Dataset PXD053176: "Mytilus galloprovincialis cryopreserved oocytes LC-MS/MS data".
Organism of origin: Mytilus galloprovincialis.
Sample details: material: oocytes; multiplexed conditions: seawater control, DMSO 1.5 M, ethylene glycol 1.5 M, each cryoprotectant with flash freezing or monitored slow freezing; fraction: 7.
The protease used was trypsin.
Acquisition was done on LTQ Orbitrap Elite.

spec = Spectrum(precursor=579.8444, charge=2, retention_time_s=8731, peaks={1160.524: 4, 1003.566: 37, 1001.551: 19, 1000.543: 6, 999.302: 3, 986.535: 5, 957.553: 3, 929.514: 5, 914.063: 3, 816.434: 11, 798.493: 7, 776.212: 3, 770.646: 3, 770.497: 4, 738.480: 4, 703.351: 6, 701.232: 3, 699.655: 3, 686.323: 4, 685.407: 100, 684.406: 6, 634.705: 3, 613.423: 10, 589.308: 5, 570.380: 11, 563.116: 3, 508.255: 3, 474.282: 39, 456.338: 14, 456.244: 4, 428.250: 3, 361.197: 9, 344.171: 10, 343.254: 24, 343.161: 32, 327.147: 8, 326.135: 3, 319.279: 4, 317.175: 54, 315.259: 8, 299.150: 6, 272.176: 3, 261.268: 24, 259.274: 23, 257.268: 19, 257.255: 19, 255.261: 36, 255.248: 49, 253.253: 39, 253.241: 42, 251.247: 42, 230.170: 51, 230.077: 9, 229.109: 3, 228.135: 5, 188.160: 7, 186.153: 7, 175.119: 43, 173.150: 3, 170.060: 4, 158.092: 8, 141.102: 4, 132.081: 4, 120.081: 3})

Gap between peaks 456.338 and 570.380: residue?
The observed gap, 114.042, agrees with the residue mass of asparagine (N), 114.043.

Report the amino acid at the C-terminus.
Arginine, symbol R.

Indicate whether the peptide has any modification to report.
Yes, the peptide carries a TMT 6/10/11-plex tag on the N-terminus.

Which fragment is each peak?
y1-17 158.092, y1 175.119, cleaved tag 230.170, a1 315.259, int LND 343.161, b1 343.254, y2-17 344.171, y2 361.197, int LNDL 456.244, b2 456.338, y3 474.282, b3 570.380, y4 589.308, b4 685.407, y5-17 686.323, y5 703.351, a5 770.497, b5 798.493, y6 816.434

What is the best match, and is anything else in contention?
(tmt)-LLNDLWR
Probability correct: 99%

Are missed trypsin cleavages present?
Missed cleavages: none.

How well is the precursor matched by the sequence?
The error is -1.5 ppm relative to the theoretical m/z of 579.8453.

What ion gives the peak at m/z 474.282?
Ion y3 is the peak at m/z 474.282: the last 3 residues (LWR), charge 1+.